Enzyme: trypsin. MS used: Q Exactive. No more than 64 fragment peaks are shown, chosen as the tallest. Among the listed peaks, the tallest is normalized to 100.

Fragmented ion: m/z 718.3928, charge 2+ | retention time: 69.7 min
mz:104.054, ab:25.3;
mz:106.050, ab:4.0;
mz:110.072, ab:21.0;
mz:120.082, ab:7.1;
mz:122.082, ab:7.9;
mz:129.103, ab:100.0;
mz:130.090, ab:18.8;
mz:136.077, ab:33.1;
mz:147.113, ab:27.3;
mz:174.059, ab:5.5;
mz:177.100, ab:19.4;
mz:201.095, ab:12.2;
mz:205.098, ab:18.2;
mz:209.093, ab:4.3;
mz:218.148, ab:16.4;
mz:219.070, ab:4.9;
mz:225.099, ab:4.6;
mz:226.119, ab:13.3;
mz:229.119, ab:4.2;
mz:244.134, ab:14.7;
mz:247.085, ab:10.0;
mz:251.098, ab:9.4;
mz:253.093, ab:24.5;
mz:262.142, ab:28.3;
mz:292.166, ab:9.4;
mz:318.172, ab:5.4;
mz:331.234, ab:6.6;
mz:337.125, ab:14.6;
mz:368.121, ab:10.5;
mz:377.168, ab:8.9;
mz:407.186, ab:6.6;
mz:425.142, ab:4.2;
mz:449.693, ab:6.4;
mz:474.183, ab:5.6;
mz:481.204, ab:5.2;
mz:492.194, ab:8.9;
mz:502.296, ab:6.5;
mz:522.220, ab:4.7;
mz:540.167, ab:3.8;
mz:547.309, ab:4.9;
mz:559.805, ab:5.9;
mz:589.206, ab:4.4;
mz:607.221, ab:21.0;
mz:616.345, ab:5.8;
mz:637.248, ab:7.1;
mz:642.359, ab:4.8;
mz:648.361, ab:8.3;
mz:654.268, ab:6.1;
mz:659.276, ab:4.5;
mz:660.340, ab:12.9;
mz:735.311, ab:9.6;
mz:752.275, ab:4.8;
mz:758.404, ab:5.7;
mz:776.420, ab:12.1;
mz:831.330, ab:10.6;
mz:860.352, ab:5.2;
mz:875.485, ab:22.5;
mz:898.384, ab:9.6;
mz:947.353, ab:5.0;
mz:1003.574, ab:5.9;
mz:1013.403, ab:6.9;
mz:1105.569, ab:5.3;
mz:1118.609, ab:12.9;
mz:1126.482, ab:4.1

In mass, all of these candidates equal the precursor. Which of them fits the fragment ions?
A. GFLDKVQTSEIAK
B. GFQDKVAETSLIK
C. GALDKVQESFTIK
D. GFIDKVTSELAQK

GFLDKVQTSEIAK, choice A. The counts of b and y ions that match are 14 for A, 3 for B, 1 for C and 9 for D.

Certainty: confident, 99%
Fragment ions: 120.082 (Imm-F), 129.103 (y1-18), 147.113 (y1), 177.100 (a2), 205.098 (b2), 218.148 (y2), 331.234 (y3), 502.296 (y9^2), 547.309 (y5), 559.805 (y10^2), 616.345 (y11^2), 642.359 (b6-18), 648.361 (y6), 758.404 (y7-18), 776.420 (y7), 875.485 (y8), 1003.574 (y9), 1105.569 (b10), 1118.609 (y10)